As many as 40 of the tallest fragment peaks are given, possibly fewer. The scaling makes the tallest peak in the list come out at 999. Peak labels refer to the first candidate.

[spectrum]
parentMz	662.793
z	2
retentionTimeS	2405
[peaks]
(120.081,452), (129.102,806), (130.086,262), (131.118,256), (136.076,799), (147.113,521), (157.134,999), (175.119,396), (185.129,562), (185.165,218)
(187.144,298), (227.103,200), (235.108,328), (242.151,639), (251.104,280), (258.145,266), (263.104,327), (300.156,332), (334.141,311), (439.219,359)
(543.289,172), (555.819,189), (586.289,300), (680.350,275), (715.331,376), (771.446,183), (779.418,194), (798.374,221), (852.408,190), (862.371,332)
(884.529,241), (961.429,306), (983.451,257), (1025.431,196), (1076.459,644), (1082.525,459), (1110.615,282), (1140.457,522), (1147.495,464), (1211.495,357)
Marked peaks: 147.113 y1 | 439.219 y3 | 586.289 y4 | 715.331 y5 | 862.371 y6 | 1025.431 y7 | 1140.457 y8 | 1211.495 y9 | 185.129 b2 | 300.156 b3 | 129.102 y1-H2O | 130.086 y1-NH3 | 258.145 y2-H2O | 798.374 y6-CH4SO | 961.429 y7-CH4SO | 1076.459 y8-CH4SO | 1147.495 y9-CH4SO | 157.134 a2 | 120.081 Imm-F | 136.076 Imm-Y
Ranked matches:
- LADYM[+15.9949]EFYEK, probability 0.99
Molecular formula: C61H85N11O20S | Monoisotopic mass: 1323.5693 Da | Precursor neutral mass: 1323.571 Da | Order not shown by the fragments: Y8-E9

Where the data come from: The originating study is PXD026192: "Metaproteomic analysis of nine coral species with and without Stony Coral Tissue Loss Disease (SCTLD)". Experimental condition: organism: Pseudodiploria clivosa; material: coral nubbin (tissue with skeleton). The proteins had been digested by trypsin. Recorded on Orbitrap Fusion Lumos.